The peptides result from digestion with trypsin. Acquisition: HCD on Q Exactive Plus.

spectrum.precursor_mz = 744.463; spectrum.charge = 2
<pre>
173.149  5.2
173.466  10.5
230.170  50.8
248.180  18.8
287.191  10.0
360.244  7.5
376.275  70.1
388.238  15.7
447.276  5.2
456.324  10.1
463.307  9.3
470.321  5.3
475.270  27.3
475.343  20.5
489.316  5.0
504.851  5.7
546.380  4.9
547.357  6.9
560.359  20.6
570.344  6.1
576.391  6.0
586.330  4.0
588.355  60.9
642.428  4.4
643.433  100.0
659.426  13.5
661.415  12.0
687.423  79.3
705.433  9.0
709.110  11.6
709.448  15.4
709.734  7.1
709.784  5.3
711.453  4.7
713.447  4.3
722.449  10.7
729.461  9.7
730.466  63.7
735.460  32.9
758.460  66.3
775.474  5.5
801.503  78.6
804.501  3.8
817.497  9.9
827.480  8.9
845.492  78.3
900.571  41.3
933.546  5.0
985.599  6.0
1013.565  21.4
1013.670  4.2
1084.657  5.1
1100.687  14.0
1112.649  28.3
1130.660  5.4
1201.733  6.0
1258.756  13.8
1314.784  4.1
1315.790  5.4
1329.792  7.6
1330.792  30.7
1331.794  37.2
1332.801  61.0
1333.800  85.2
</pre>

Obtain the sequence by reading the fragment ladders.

With a charge of 2+, the precursor at m/z 744.463 amounts to 1486.911 Da as a neutral molecule.

y ladder (C-terminus first), start = water + proton (19.018):
y1 376.275: +357.257 = K(+229.16)
y2 475.343: +99.068 = V
y3 546.380: +71.037 = A
y4 643.433: +97.053 = P
y5 730.466: +87.033 = S
y6 801.503: +71.037 = A
y7 900.571: +99.068 = V
y9 1100.687: +200.116 = possibly L/I + S, or T + V (order not shown)
y10 1201.733: +101.046 = T
MH+ - last y ion: 286.19 = G with the terminal +229.16

The b series goes from the N-terminus, and its starting value is a proton (1.007):
b1 287.191: +286.184 = G with the terminal +229.16
b2 388.238: +101.047 = T
b3 475.270: +87.032 = S
b4 588.355: +113.085 = L/I
b5 687.423: +99.068 = V
b6 758.460: +71.037 = A
b7 845.492: +87.032 = S
b(n) 1112.649: +267.157 = a gap, left open
MH+ - H2O - last b ion: 357.26 = K(+229.16)

The matched peptide reads [TMT6plex]-GTSLVASPAVK[TMT6plex] and has a calculated mass of 1486.912 Da. Telling L from I takes more than these masses.

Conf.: 0.99
Peak identities: 230.170 cleaved tag, 287.191 b1+, 360.244 a2+, 376.275 y1+, 388.238 b2+, 447.276 a3+, 475.270 b3+, 475.343 y2+, 546.380 y3+, 560.359 a4+, 570.344 b4-H2O+, 588.355 b4+, 643.433 y4+, 659.426 a5+, 687.423 b5+, 730.466 y5+, 735.460 parent-H2O++, 758.460 b6+, 801.503 y6+, 817.497 a7+, 827.480 b7-H2O+, 845.492 b7+, 900.571 y7+, 1084.657 a10+, 1100.687 y9+, 1112.649 b10+, 1201.733 y10+